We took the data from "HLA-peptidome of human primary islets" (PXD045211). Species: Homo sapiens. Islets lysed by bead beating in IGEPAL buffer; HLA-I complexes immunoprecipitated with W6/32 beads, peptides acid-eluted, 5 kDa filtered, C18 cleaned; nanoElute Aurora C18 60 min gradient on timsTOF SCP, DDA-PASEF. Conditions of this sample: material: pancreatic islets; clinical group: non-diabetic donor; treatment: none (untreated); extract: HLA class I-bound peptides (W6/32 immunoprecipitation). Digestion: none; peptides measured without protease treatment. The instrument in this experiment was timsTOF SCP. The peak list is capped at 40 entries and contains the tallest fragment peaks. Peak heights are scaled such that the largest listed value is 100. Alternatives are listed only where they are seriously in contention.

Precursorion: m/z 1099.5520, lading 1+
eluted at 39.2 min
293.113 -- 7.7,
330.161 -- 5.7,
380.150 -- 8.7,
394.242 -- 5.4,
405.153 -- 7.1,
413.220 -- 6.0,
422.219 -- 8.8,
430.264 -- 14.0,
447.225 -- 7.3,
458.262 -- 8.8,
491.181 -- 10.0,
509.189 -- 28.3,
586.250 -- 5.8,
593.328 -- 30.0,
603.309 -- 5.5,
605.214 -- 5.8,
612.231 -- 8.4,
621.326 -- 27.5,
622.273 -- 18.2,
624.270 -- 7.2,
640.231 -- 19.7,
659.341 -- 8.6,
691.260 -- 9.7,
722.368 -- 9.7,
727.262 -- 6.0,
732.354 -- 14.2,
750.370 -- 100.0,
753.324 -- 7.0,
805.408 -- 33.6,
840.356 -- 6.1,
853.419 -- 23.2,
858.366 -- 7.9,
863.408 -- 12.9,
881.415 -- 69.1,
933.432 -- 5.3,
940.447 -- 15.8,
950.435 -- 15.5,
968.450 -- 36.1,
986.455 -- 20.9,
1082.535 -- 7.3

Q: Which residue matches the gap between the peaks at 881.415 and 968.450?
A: That is a gap of 87.035, so it matches serine (S) (residue mass 87.032).

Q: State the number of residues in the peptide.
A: Peptide length = 9 residues.

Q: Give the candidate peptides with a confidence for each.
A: KLSEYEMSI, 99%

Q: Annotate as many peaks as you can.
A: {"293.113": "internal-EY", "380.150": "internal-SEY", "430.264": "a4", "458.262": "b4", "509.189": "internal-SEYE", "593.328": "a5", "603.309": "b5-H2O", "621.326": "b5", "624.270": "y5-H2O", "722.368": "a6", "732.354": "b6-H2O", "750.370": "b6", "753.324": "y6-H2O", "840.356": "y7-H2O", "853.419": "a7", "858.366": "y7", "863.408": "b7-H2O", "881.415": "b7", "940.447": "a8", "950.435": "b8-H2O", "968.450": "b8", "1082.535": "precursor-NH3"}

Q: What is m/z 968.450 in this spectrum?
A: m/z 968.450 is assigned as b8, that is, the first 8 residues (KLSEYEMS), charge 1+.

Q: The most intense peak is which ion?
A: The m/z 750.370 peak is b6, meaning the first 6 residues (KLSEYE), charge 1+.

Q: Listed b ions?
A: b4, b5, b6, b7 and b8.

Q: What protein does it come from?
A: Outer mitochondrial transmembrane helix translocase (ATAD1, Q8NBU5), residues 68 to 76.